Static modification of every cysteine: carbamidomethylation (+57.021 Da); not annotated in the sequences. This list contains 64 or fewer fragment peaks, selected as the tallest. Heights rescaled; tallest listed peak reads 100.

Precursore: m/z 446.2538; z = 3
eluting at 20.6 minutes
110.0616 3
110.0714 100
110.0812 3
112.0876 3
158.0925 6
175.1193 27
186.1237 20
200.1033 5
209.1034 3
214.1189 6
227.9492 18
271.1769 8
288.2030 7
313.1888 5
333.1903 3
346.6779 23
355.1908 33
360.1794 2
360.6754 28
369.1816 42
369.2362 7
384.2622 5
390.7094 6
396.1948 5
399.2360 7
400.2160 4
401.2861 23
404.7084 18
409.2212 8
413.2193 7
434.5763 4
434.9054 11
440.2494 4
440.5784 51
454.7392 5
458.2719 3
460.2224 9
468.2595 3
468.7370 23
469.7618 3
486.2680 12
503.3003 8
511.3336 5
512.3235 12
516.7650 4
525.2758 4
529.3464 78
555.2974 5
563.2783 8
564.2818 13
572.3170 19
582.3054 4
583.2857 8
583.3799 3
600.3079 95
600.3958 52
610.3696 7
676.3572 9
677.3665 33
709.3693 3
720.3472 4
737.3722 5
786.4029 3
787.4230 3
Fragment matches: 110.0714: imm H, 600.3079: b5+, 529.3464: y4+, 440.5784: p-NH3+++, 360.6754: b6-NH3++, 175.1193: y1+, 468.7370: b8++, 401.2861: y3+, 572.3170: a5+, 404.7084: b7++, 512.3235: y4-NH3+, 486.2680: b4+, 460.2224: b8-NH3++, 583.2857: b5-NH3+, 271.1769: y2-NH3+, 288.2030: y2+, 399.2360: b3+, 158.0925: y1-NH3+, 511.3336: y4-H2O+, 384.2622: y3-NH3+, 737.3722: b6+, 396.1948: b7-NH3++, 313.1888: AQL internal, 200.1033: AQ internal, 440.2494: p-H2O+++, 525.2758: b9++, 516.7650: b9-NH3++, 582.3054: b5-H2O+, 720.3472: b6-NH3+, 469.7618: y8++, 209.1034: HA internal, 468.2595: b4-H2O+, 458.2719: a4+, 112.0876: imm R-NH3, 360.1794: b6-H2O++
Best match: RLESNHAQLLR (99%)
PTMs: none | Monoisotopic mass: 1335.7371 Da | Intensity explained: 63% | Bond coverage: 8 of 10 | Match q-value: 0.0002 | Precursor neutral mass: 1335.740 Da | Residues the ladder does not order: R1-E3

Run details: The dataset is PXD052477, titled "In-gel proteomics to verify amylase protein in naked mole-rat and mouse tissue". Organisms in this study: Mus musculus and Heterocephalus glaber. The study asks how naked mole-rat hearts handle glycogen under anoxia and whether amylase protein is present in naked mole-rat and mouse organs. Heart, liver and brain homogenates from both species were separated by SDS-PAGE, and bands in the expected amylase size ranges were excised and analysed by proteomics to verify amylase. Digestion of the proteins employed trypsin. MS/MS on Orbitrap Exploris 480, fragmentation by HCD.